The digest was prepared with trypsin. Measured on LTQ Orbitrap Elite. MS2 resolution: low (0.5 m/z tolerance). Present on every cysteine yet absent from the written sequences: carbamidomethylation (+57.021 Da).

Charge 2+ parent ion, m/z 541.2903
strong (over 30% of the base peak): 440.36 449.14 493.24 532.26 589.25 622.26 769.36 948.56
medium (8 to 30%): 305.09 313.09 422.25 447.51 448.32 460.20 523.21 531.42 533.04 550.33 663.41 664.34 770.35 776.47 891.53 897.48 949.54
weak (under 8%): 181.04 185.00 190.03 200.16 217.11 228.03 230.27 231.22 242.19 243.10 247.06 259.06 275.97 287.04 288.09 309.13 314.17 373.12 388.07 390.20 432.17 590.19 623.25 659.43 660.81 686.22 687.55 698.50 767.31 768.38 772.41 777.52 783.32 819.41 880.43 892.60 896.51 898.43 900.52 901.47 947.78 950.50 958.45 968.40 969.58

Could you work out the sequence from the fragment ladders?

The neutral mass of the precursor (m/z 541.2903, 2+) is 1080.566 Da.

y-ion ladder, read starting at the C-terminus, from H2O plus a proton (19.018):
y ion 181.04: +162.02 = a stretch that the mass alone does not identify
y ion 309.13: +128.09 = K/Q
y ion 493.24: +184.11 = a gap that fits A + L/I, or P + S (order open)
y ion 622.26: +129.02 = E
y ion 769.36: +147.10 = F
y ion 897.48: +128.12 = K/Q
y ion 968.40: +70.92 = A
MH+ minus the last y ion: 113.17 = L/I

The b ladder begins at 1.007 (a proton) and is read from the N-terminus:
b2 185.00: +183.99 = a gap that fits A + L/I, or P + S (order open)
b3 313.09: +128.09 = K/Q
b4 460.20: +147.11 = F
b5 589.25: +129.05 = E
b6 686.22: +96.97 = P
Last b ion to whole peptide (MH+, less water): 377.34 = a stretch that the mass alone does not identify

b 686.22 plus y 309.13 differs from the neutral mass plus two protons by 87.23 = S

What the steps support is LA(K/Q)FEPS(K/Q)(162.02 Da); they leave the rest open. Mass does not tell L from I, so L stands for either.

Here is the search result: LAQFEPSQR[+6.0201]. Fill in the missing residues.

162.02: R[+6.0201], 162.121 by calculation
Calculated mass 1080.566 Da; observed 1080.566 Da.

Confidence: secure
Fragment ions:
ion	m/z
y4+	493.24
prec-H2O++	532.26
y7++	449.14
y6+	769.36
y7-H2O++	440.36
b5+	589.25
y5+	622.26
b3+	313.09
b4+	460.20
y6+ isotope	770.35
y7+	897.48
a4+	432.17
b5+ isotope	590.19
y5+ isotope	623.25
y1+	181.04
y2+	309.13
b2+	185.00
b6+	686.22
y7+ isotope	898.43
y8+	968.40
y8+ isotope	969.58